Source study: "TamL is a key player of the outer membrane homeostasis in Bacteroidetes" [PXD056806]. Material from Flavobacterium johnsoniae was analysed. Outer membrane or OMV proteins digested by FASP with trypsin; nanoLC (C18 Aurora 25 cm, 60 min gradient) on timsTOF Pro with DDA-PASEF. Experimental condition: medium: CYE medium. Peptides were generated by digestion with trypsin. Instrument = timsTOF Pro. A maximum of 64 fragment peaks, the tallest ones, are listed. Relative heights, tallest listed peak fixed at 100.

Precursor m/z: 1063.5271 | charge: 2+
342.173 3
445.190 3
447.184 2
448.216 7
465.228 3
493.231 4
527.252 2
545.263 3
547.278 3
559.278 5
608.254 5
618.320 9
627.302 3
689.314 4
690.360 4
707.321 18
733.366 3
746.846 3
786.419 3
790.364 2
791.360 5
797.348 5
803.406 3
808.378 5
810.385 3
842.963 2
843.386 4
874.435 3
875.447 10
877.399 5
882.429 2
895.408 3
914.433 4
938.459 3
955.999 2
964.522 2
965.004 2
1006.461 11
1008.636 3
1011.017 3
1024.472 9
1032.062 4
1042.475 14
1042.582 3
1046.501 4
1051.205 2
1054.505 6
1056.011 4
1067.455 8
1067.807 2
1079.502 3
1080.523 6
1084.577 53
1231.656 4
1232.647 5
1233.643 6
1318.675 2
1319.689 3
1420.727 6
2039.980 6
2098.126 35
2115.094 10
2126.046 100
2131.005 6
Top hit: YSIEDVTSFPIANAAVSDAR (secure, 99%)
Modified residues: none
Molecular formula: C93H144N24O33
Calculated mass: 2125.0328 Da
Cleavages seen: 12 of 19
Precursor neutral mass: 2125.040 Da
Order not shown by the fragments: Y1-S2, I3-E4, P10-I11, N13-A14, S17-R20
Peak labels: 448.216 = y4+, 547.278 = y5+, 618.320 = y6+, 803.406 = y8+, 874.435 = y9+, 1084.577 = y11+, 1231.656 = y12+, 1318.675 = y13+, 938.459 = y18++, 493.231 = b4+, 608.254 = b5+, 707.321 = b6+, 808.378 = b7+, 895.408 = b8+, 1042.475 = b9+, 689.314 = b6-H2O+, 790.364 = b7-H2O+, 877.399 = b8-H2O+, 1024.472 = b9-H2O+, 1054.505 = precursor-H2O++, 2126.046 = precursor+, 445.190 = int SIED, 1319.689 = y13+ 13C